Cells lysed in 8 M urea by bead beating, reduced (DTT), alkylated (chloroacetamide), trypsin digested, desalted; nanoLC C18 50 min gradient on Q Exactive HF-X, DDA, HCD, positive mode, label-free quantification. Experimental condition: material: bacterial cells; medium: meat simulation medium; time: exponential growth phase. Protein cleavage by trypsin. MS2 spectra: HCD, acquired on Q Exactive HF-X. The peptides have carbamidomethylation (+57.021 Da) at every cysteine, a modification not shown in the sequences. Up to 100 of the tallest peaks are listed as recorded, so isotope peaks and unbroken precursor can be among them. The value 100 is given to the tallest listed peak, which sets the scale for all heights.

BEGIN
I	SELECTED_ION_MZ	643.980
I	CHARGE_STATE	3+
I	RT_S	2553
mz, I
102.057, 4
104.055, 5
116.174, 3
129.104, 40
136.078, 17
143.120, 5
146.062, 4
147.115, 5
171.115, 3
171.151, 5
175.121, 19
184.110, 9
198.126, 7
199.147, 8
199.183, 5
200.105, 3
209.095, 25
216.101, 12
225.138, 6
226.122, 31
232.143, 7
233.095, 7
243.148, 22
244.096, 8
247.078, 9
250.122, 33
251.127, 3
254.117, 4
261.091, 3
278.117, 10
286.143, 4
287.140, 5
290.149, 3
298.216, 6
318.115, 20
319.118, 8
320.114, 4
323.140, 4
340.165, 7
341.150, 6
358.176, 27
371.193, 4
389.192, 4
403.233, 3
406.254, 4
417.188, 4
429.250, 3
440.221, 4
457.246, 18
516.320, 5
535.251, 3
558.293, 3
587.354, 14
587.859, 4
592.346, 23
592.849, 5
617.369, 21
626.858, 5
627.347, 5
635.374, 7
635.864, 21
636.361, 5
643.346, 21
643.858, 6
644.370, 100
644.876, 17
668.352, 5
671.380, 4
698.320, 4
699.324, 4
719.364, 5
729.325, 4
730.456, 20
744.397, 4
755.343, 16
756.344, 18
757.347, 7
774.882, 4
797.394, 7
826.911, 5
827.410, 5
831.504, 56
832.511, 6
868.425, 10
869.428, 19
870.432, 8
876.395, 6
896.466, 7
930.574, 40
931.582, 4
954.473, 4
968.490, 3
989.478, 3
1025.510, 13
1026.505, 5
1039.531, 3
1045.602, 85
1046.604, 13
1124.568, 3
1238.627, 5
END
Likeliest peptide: NYSQAQNVEVEFDMKK
Estimated confidence: 90%
Mods: none
Elemental formula: C83H128N22O29S
Theoretical neutral mass: 1928.8938 Da
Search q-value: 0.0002
Protein: Transcription termination/antitermination protein NusA (nusA, A0AAW9JU36)
Residues: 38-53
Residues whose order the peaks leave open: N1-Y2, S3-Q4, A5-Q6, N7-V8, F12-D13, M14-K15
What each peak is:
m/z 102.057: imm E
m/z 104.055: imm M
m/z 129.104: y1-H2O
m/z 136.078: imm Y
m/z 147.115: y1
m/z 250.122: a2
m/z 251.127: a2 M+1
m/z 261.091: b2-NH3
m/z 278.117: b2
m/z 406.254: y3
m/z 440.221: y7-NH3(2+)
m/z 668.352: y5
m/z 719.364: y12(2+)
m/z 774.882: y13-NH3(2+)
m/z 797.394: y6
m/z 826.911: y14(2+)
m/z 827.410: y14(2+) M+1
m/z 896.466: y7
m/z 1025.510: y8
m/z 1026.505: y8 M+1
m/z 1238.627: y10
Likely also present: NKDVTITLIDR [z=2] - y1 175.121, b2 243.148, y2 290.149, b3 358.176, y3 403.233, b4 457.246, y4 516.320, b5 558.293, y5 617.369, b6 671.380, y6 730.456, y7 831.504, y8 930.574, y9 1045.602